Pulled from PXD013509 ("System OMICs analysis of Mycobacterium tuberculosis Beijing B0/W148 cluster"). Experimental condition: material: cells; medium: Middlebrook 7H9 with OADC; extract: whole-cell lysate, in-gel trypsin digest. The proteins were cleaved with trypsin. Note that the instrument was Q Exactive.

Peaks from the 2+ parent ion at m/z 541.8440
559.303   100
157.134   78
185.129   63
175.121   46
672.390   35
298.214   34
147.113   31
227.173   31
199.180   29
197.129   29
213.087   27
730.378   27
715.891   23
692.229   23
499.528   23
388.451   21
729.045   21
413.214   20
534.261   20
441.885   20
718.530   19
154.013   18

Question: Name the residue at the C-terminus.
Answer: Residue: lysine (K).

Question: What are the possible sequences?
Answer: ALLLIPDSIK
Probability: 99%

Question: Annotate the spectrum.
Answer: [(147.113, "y1"), (157.134, "a2"), (185.129, "b2"), (199.180, "int. LL-CO"), (213.087, "int. PD"), (227.173, "int. LL"), (298.214, "b3"), (559.303, "y5"), (672.390, "y6")]

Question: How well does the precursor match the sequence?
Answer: The error is -1.2 ppm, given a calculated m/z of 541.8446.

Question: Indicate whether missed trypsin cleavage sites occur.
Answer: The peptide contains none.

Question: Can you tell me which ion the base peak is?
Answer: The annotation at m/z 559.303 is y5, which stands for the last 5 residues (PDSIK), charge 1+.

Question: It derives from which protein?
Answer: DUF2029 domain-containing protein (DSJ38_02425, A0ABD7HE94), residues 376 to 385 (shared; other genes: 8).